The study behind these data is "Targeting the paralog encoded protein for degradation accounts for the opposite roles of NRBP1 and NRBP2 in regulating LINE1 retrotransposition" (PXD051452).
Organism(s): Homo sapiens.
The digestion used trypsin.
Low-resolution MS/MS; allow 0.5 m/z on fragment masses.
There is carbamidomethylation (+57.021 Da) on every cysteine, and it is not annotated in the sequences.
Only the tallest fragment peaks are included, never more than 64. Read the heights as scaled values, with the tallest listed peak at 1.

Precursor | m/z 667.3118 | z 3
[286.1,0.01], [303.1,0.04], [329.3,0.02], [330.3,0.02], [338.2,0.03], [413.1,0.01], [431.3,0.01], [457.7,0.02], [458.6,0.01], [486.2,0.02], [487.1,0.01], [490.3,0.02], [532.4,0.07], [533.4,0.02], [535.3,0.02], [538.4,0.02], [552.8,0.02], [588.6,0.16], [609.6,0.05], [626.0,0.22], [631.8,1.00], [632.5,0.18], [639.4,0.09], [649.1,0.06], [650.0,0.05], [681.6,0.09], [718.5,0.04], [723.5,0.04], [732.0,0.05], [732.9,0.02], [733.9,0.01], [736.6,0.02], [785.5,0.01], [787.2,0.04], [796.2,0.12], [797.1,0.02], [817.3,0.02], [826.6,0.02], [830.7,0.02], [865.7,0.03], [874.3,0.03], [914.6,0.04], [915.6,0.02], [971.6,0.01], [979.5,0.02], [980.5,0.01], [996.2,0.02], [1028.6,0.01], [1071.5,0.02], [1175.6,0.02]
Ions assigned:
| m/z | ion |
|---|---|
| 457.7 | b8^2+ |
| 535.3 | b5 |
| 681.6 | y12-NH3^2+ |
| 914.6 | b8 |
| 915.6 | b8 M+1 |
Assignment: KGHVLSYEGGM[+31.9898]SVTQCSK
Match probability: 0.35
Also possible: none close
Observed mass: 1998.914 Da